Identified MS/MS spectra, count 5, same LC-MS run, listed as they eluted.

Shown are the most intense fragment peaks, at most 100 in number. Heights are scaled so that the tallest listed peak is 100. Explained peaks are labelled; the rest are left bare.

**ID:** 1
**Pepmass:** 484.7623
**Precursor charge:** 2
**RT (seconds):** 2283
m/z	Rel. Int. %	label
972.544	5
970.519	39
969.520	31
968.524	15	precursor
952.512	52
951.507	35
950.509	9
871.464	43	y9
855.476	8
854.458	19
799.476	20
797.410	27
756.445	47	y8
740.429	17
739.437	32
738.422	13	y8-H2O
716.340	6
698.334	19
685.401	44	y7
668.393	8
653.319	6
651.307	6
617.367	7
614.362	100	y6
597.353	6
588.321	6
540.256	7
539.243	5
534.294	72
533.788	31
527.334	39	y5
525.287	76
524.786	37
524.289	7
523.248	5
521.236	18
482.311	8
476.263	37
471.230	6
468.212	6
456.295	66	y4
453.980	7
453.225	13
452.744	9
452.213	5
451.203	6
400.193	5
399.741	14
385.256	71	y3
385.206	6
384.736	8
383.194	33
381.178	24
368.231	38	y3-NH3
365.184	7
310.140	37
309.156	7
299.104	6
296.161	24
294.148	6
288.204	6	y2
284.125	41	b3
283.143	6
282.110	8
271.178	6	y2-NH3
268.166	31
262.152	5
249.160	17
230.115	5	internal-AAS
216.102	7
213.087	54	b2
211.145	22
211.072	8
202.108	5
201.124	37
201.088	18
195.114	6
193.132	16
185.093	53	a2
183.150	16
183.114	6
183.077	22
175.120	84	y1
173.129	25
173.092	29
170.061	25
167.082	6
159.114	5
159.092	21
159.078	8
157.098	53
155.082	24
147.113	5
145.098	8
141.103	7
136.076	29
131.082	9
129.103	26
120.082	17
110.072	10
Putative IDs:
#1 PDAASAAPLR | 0.99
Precursor error: +1.4 ppm
Organism: Homo sapiens
Precursor neutral mass: 967.510 Da

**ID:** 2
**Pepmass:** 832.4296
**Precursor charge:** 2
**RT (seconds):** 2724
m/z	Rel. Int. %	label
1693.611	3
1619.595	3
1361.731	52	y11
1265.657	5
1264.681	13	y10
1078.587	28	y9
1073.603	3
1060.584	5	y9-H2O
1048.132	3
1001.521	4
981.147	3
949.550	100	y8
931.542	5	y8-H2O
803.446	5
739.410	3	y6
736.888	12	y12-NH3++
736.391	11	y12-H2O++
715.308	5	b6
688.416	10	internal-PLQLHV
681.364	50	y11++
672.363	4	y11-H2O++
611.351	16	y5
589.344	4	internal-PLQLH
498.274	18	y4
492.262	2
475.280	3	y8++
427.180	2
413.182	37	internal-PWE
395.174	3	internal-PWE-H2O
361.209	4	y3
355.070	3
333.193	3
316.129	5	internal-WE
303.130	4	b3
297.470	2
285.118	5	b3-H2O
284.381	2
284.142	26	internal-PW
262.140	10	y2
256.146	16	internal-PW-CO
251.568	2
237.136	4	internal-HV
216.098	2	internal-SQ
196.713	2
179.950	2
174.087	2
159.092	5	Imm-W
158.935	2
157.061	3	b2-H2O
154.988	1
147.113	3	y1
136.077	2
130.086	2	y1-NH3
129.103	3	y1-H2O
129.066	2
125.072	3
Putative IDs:
#1 SSQPWEPLQLHVDK | 0.99
Precursor error: +4.9 ppm
Organism: Homo sapiens
Precursor neutral mass: 1662.845 Da

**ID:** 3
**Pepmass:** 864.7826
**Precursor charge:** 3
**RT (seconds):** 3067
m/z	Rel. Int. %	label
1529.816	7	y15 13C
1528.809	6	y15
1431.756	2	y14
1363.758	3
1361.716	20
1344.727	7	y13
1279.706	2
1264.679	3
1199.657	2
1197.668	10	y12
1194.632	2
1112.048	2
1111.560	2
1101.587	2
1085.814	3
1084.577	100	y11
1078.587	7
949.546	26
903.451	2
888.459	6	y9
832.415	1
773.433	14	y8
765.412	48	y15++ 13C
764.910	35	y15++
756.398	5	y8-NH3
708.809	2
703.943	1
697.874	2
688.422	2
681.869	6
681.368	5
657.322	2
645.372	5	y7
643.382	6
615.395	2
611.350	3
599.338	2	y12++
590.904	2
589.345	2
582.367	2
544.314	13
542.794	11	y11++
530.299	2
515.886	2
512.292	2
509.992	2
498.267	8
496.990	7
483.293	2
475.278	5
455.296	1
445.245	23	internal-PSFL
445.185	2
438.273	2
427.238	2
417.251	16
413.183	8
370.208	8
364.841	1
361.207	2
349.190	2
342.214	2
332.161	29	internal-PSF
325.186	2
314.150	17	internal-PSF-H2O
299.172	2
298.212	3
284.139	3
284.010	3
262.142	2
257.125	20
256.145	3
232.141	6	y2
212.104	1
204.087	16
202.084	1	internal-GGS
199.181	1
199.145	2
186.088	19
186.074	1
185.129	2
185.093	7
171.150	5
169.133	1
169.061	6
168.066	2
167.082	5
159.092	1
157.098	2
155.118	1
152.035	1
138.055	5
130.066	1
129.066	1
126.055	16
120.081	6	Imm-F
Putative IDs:
#1 [Acetyl]-EGAPPEDKVVPSFLPVDQGGSLVGR | 0.90
Precursor error: +1.1 ppm
Organism: Homo sapiens
Precursor neutral mass: 2591.326 Da

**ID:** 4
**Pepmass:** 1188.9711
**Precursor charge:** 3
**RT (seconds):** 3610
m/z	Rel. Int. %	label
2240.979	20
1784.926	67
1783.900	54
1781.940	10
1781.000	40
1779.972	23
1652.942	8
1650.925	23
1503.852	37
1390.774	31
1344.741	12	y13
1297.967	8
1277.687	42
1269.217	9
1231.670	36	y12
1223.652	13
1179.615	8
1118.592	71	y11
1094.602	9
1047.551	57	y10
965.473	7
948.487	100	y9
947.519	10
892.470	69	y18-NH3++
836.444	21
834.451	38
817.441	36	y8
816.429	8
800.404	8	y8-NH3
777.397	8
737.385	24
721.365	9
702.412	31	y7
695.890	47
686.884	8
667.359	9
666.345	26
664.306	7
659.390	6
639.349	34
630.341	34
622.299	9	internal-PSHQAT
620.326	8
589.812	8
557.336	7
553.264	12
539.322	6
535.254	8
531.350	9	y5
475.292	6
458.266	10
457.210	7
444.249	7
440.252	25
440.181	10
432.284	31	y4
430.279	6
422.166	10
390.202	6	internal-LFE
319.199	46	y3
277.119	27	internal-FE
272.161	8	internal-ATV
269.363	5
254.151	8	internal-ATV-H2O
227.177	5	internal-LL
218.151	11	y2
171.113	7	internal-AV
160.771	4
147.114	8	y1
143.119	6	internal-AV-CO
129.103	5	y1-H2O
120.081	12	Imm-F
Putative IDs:
#1 [Acetyl]-ITSVVPSHQATVLLFEPSNGTLLAVMDGNVITAK | 0.90
Precursor error: +0.2 ppm
Organism: Homo sapiens
Precursor neutral mass: 3563.891 Da

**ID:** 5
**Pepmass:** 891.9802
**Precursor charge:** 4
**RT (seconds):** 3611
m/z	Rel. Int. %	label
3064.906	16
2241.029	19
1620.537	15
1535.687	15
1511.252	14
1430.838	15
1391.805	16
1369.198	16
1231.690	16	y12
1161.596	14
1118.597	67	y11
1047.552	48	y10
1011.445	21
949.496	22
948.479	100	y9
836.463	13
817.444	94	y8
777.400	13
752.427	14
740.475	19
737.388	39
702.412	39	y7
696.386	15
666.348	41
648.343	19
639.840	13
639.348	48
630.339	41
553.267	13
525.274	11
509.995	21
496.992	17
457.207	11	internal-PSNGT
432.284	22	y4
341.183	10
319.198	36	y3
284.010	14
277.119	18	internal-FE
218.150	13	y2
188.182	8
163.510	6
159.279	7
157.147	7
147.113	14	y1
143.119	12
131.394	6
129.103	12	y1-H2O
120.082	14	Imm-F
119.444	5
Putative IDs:
#1 [Acetyl]-ITSVVPSHQATVLLFEPSNGTLLAVMDGNVITAK | 0.90
Precursor error: +0.2 ppm
Organism: Homo sapiens
Precursor neutral mass: 3563.892 Da

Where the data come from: Organism: Homo sapiens. Ion dissociation was performed by HCD.